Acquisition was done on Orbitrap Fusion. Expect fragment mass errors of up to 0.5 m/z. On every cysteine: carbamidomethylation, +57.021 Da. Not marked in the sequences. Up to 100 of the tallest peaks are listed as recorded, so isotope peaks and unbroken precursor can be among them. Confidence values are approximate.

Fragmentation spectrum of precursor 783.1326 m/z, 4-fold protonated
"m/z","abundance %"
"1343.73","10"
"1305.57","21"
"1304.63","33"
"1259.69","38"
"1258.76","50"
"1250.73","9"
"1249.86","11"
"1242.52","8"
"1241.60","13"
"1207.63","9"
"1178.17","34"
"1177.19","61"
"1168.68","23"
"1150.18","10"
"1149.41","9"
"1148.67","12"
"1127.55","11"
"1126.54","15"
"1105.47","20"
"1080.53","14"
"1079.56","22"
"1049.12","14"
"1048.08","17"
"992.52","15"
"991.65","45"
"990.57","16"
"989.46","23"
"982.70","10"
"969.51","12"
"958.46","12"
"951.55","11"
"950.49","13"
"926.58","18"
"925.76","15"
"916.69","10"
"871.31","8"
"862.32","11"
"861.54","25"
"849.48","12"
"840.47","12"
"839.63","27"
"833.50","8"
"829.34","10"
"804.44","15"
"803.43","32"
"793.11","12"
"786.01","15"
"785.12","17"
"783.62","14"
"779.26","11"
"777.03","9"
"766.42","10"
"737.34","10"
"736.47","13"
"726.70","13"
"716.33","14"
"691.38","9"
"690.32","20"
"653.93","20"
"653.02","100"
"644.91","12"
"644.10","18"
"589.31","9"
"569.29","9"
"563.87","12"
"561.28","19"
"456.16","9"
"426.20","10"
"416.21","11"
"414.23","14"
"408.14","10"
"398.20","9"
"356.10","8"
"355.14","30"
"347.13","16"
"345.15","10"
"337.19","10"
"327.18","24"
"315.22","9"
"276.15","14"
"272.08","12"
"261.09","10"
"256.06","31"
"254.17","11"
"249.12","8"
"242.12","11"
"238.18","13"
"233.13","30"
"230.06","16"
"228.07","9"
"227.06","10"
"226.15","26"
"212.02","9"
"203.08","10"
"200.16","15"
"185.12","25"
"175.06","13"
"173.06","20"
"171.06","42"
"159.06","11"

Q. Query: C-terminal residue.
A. It is lysine (K).

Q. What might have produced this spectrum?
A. VATTAGLYGSNLMEHTEIDHWLEFSATK(+8.01), probability 99%

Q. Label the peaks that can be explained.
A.
mz,ion
1177.19,y(20)++
1258.76,y(21)++
991.65,y(16)++
171.06,b(2)+
803.43,y(7)+
256.06,y(2)+
355.14,b(4)-H2O+
861.54,y(14)++
327.18,y(3)+
989.46,y(8)+
1105.47,y(18)++
690.32,y(6)+
561.28,y(5)+
1048.08,y(17)++
990.57,y(8)+ M+1
1126.54,y(9)+
804.44,y(7)+ M+1
414.23,y(4)+
1241.60,y(10)+
272.08,b(3)+
1148.67,y(19)++ or b(12)+
563.87,y(9)++
159.06,W immonium
1127.55,y(9)+ M+1
416.21,a(5)+
426.20,b(5)-H2O+
1343.73,y(23)++
691.38,y(6)+ M+1
1242.52,y(10)+ M+1
356.10,b(4)-H2O+ M+1

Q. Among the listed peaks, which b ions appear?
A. b2 and b3.

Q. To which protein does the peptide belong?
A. Bifunctional glutamate/proline--tRNA ligase (EPRS1, P07814), residues 61 to 88.

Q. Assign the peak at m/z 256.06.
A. At m/z 256.06: y(2)+, corresponding to the last 2 residues (TK), charge 1+.